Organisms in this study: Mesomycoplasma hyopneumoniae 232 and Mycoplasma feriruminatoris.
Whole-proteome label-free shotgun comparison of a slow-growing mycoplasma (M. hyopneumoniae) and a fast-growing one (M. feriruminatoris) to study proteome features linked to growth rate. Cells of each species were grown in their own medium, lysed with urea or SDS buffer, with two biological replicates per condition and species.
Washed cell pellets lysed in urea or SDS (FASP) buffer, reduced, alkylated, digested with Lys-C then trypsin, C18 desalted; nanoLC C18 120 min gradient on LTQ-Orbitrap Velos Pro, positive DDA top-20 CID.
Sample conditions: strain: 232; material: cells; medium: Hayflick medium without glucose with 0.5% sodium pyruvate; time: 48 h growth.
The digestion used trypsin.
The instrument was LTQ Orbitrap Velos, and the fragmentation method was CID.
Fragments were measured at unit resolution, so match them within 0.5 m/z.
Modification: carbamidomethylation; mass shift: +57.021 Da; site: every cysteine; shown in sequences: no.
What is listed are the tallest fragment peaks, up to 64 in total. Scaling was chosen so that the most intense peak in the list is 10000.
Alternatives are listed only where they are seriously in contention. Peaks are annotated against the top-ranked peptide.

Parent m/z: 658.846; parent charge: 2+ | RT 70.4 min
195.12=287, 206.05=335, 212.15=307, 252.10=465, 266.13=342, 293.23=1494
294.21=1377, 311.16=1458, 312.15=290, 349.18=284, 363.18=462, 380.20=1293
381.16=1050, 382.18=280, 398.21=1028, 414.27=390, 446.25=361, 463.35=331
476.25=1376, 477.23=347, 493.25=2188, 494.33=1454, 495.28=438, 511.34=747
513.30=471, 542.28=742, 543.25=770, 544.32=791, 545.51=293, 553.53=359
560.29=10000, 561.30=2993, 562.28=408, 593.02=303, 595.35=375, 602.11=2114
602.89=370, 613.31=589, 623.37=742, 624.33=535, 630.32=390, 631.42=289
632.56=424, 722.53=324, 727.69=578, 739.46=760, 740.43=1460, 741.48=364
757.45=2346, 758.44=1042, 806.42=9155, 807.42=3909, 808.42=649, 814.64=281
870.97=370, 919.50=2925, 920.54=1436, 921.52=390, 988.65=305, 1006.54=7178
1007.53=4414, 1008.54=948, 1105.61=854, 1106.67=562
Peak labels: y3 349.18 | y4 463.35 | y5 560.29 | y7 806.42 | y8 919.50 | y9 1006.54 | y10 1105.61 | y11^2 602.11 | b2 212.15 | b3 311.16 | b4 398.21 | b5 511.34 | b7 757.45 | y4-17 446.25 | y5-18 542.28 | y5-17 543.25 | b2-17 195.12 | b3-18 293.23 | b4-18 380.20 | b5-18 493.25 | b7-18 739.46 | b7-17 740.43 | y5+i 561.30 | b7-17+i 741.48 | b7+i 758.44 | y7+i 807.42 | y8+i 920.54 | y9+i 1007.53 | y10+i 1106.67
Peptide: NPVSLFVPNSDK [almost certain, 99%]
Modifications: none
Formula: C59H93N15O19
Calculated monoisotopic mass: 1315.6772 Da
Bond coverage: 8 of 11
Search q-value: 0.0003
Protein match: Large ribosomal subunit protein uL3 (rplC, Q601L5)
Position in protein: 214-225
Organism: Mesomycoplasma hyopneumoniae
Observed mass: 1315.677 Da
Order not shown by the fragments: F6-V7, S10-K12